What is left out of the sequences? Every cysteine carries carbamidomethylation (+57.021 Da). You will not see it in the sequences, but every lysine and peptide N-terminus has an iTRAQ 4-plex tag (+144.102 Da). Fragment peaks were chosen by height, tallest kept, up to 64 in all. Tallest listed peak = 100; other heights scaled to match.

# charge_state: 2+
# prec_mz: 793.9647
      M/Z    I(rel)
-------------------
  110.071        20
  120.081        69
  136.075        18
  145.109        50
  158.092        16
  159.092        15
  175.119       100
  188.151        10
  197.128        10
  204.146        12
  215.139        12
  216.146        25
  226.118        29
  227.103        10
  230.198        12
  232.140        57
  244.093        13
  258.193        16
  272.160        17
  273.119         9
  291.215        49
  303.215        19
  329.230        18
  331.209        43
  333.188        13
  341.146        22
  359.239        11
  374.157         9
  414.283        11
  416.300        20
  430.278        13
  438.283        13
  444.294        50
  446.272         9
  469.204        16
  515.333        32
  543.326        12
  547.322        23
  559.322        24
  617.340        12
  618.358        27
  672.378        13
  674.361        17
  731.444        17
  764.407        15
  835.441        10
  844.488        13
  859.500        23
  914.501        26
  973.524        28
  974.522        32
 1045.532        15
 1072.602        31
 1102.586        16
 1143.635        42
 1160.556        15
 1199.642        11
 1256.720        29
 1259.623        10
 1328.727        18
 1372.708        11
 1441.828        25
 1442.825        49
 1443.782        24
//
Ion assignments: [(175.12, "y1"), (844.49, "y7"), (973.52, "y8"), (1072.60, "y9"), (1143.64, "y10"), (1256.72, "y11"), (232.14, "b1"), (331.21, "b2"), (444.29, "b3"), (515.33, "b4"), (158.09, "y1-NH3"), (273.12, "y2-NH3"), (204.15, "a1"), (303.22, "a2"), (416.30, "a3"), (145.11, "cleaved tag"), (974.52, "y8 13C")]
Top candidate: SVLAVENLLTLDR (firm, 99%)
Theoretical neutral mass: 1585.9161 Da
Error: -0.8 ppm
Intensity explained: 40%
Backbone bonds with an ion: 7 of 12
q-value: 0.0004
Taxon: Mus musculus
Measured neutral mass: 1585.915 Da

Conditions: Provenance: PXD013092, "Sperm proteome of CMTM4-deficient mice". The biological material was derived from Mus musculus. Recorded for this sample: material: sperm; itraq mix: Cmtm4 knockout and wild type. The proteins underwent trypsin digestion. The instrument used was Q Exactive.